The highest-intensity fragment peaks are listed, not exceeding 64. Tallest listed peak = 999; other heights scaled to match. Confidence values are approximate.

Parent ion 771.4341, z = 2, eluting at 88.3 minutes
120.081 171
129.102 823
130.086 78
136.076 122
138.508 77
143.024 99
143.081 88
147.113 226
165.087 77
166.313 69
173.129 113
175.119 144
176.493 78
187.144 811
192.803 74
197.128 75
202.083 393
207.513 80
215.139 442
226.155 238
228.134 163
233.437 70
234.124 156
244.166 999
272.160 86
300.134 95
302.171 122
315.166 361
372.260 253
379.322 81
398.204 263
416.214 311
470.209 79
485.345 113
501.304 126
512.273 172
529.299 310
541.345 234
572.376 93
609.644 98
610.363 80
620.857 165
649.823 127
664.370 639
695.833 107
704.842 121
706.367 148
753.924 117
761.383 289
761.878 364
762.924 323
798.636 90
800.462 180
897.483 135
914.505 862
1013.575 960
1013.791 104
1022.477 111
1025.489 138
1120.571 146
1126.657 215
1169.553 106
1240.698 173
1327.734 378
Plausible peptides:
- TLSNIVNNNSIKPK - 0.99
Formula: C66H116N20O22 | Monoisotopic mass: 1540.8573 Da | Explained intensity: 72% | Taxon: Drosophila melanogaster | Observed mass: 1540.854 Da
Peaks accounted for: 244.166: y2 | 1013.575: y9 | 914.505: y8 | 129.102: y1-18 | 187.144: a2 | 664.370: y12^2+ | 215.139: b2 | 202.083: internal SN | 1327.734: y12 | 315.166: internal LSN | 762.924: prec-17^2+ | 416.214: b4 | 529.299: b5 | 398.204: b4-18 | 372.260: y3 | 226.155: y2-18 | 147.113: y1 | 1126.657: y10 | 800.462: y7 | 1240.698: y11 | 512.273: b5-17 | 620.857: y11^2+ | 228.134: internal NI | 897.483: y8-17 | 501.304: a5 | 302.171: b3 | 485.345: y4 | 572.376: y5 | 130.086: y1-17 | 197.128: b2-18

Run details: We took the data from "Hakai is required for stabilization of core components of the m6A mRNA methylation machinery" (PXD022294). Sample source (organism): Drosophila melanogaster. Protein digestion was performed with trypsin. Instrument: Q Exactive Plus, HCD.